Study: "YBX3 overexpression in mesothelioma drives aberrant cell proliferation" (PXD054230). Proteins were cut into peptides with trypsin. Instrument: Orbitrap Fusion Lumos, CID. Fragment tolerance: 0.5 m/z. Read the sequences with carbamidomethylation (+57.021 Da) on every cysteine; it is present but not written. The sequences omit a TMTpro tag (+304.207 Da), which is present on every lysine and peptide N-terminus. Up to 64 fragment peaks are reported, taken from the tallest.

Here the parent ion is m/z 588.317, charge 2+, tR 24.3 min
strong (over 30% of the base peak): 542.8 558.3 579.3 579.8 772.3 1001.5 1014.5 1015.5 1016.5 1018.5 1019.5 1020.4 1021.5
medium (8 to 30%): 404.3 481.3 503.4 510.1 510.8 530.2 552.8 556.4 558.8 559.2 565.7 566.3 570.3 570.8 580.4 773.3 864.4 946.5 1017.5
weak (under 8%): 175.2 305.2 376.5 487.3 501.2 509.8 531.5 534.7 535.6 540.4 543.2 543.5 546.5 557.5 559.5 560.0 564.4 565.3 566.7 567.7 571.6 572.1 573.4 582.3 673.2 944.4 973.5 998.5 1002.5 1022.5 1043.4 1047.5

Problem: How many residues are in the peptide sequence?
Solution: The peptide is 7 residues long.

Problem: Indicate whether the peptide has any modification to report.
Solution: No, nothing to report.

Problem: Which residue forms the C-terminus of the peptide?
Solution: R, that is, arginine.

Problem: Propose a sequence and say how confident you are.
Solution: {"VVNSCHR": 0.95}

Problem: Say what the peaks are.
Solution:
y1: 175.2
b1: 404.3
b2: 503.4
precursor-H2O²⁺: 579.3
y6: 772.3
y6 iso1: 773.3
b5: 864.4
a6: 973.5
b6: 1001.5
b6 iso1: 1002.5

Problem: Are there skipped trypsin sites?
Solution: Missed cleavages: none.

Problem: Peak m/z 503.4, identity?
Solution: The peak at m/z 503.4 is assigned to b2, which represents the first 2 residues (VV), charge 1+.

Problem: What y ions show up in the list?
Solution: y1 and y6.